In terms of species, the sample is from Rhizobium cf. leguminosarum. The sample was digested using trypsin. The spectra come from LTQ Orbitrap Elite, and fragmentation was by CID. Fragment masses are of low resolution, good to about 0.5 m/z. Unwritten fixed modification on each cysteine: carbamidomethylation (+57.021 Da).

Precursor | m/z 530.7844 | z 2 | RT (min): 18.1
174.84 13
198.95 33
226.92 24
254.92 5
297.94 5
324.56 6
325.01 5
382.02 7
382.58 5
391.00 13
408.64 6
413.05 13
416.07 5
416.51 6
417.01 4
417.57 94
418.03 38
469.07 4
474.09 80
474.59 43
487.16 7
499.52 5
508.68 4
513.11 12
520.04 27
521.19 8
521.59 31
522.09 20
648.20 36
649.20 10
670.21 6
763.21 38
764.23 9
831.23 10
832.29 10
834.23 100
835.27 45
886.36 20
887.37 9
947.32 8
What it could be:
  ILADKETDR | 99%
Mods: none
Formula: C44H77N13O17
Error: -1.7 ppm
Matched intensity: 79%
Bond coverage: 7 of 8
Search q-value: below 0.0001
Neutral mass: 1059.554 Da
Assigned peaks: {"174.84": "y(1)", "391.00": "y(3)", "520.04": "y(4)", "648.20": "y(5)", "324.56": "y(5) 2+", "763.21": "y(6)", "382.02": "y(6) 2+", "834.23": "y(7)", "417.57": "y(7) 2+", "947.32": "y(8)", "474.09": "y(8) 2+", "226.92": "b(2)", "297.94": "b(3)", "413.05": "b(4)", "670.21": "b(6)", "886.36": "b(8)", "408.64": "y(7)-H2O 2+", "198.95": "a(2)", "513.11": "a(5)", "521.59": "prec-H2O 2+", "521.19": "y(4) iso1", "649.20": "y(5) iso1", "764.23": "y(6) iso1", "835.27": "y(7) iso1", "887.37": "b(8) iso1"}